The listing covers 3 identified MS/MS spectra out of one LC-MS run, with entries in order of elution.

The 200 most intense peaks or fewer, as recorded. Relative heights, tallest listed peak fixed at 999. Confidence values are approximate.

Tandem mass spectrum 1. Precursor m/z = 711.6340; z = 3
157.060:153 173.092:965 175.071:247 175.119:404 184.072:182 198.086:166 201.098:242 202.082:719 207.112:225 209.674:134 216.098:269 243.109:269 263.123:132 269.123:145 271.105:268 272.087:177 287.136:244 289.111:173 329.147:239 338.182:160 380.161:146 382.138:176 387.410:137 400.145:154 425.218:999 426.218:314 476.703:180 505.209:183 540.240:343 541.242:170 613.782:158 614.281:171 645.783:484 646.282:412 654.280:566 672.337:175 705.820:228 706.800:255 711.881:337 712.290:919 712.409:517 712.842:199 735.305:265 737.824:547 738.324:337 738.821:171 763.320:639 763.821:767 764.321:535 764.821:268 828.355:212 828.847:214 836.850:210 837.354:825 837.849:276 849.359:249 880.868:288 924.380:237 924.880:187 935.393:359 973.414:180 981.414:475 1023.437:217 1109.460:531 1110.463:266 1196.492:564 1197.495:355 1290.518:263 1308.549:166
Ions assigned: 175.119 is y1 | 338.182 is y2 | 425.218 is y3 | 540.240 is y4 | 654.280 is y5 | 935.393 is y8 | 1109.460 is y10 | 1196.492 is y11 | 763.320 is y15^2 | 836.850 is y16^2 | 173.092 is b2 | 287.136 is b3 | 269.123 is b3-H2O | 184.072 is internal-GGS-H2O | 202.082 is internal-GGS | 426.218 is y3 M+1 | 541.242 is y4 M+1 | 763.821 is y15^2 M+1 | 764.321 is y15^2 M+2 | 764.821 is y15^2 M+3 | 1110.463 is y10 M+1 | 1197.495 is y11 M+1
Best hit: TANSSFGGSQSSSSGHNN(deam)SYR
Match probability: 0.95
Other candidates: none close
Theoretical neutral mass: 2131.8791 Da
Intensity explained: 43%
Residues whose order the peaks leave open: T1-A2, G7-Q10, S14-H16

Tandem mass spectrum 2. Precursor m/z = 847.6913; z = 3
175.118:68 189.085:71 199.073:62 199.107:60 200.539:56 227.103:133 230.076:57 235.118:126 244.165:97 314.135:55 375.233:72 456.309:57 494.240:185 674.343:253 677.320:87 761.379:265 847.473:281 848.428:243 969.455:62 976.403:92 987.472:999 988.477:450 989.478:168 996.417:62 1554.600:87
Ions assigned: 175.118 is y1 | 375.233 is y3 | 674.343 is y6 | 761.379 is y7 | 987.472 is y9 | 494.240 is y9^2 | 235.118 is b2 | 677.320 is b5 | 969.455 is y9-H2O | 199.107 is internal-EP-CO | 227.103 is internal-EP | 230.076 is internal-DN | 314.135 is internal-SEP | 988.477 is y9 M+1 | 989.478 is y9 M+2
Best hit: HPQWQSDDGGDNSEPESPSDSLR as its M+1 isotope
Match probability: 0.90
Other candidates: none close
Theoretical neutral mass: 2539.0484 Da
Intensity explained: 73%
Residues whose order the peaks leave open: H1-P2, Q3-Q5, S6-E14, P15-E16, P18-D20, S21-L22

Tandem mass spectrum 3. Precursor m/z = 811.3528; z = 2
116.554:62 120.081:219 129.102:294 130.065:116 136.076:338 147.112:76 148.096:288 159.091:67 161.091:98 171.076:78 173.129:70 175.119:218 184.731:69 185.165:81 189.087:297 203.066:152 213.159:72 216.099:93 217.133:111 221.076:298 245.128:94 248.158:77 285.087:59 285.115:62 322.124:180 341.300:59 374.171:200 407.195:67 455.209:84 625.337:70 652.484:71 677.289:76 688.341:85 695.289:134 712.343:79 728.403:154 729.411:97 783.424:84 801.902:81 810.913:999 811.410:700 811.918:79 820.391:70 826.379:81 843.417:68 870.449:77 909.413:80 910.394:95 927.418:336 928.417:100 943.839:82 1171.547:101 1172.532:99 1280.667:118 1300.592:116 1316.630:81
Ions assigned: 221.076 is y2 | 322.124 is y3 | 695.289 is y6 | 910.394 is y8 | 407.195 is b3 | 712.343 is b6 | 826.379 is b7 | 927.418 is b8 | 1171.547 is b10 | 1300.592 is b11 | 203.066 is y2-H2O | 677.289 is y6-H2O | 909.413 is b8-H2O | 455.209 is b8-H2O^2 | 374.171 is internal-PFE | 120.081 is Imm-F | 136.076 is Imm-Y | 928.417 is b8 M+1
Best hit: KYDFSANTPFETSD
Match probability: 0.99
Other candidates: none close
Theoretical neutral mass: 1620.6944 Da
Intensity explained: 33%
Residues whose order the peaks leave open: K1-D3, F4-A6, P9-F10, S13-D14

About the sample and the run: Taxon: Arabidopsis thaliana. The study asks which proteins are near the Arabidopsis FRIENDLY (FMT) protein during translation, using TurboID proximity labelling. Seedlings expressing Turbo-FMT or the Turbo-YFP control were labelled with biotin, with or without prior cycloheximide to block translation. Biotinylated proteins were purified and identified by LC-MS/MS. Conditions of this sample: material: seedlings; time: 8 days growth, 6 h biotin labelling; medium: liquid medium; extract: streptavidin-purified biotinylated proteins, on-bead trypsin digest. Cleaved with trypsin. The instrument was Q Exactive Plus.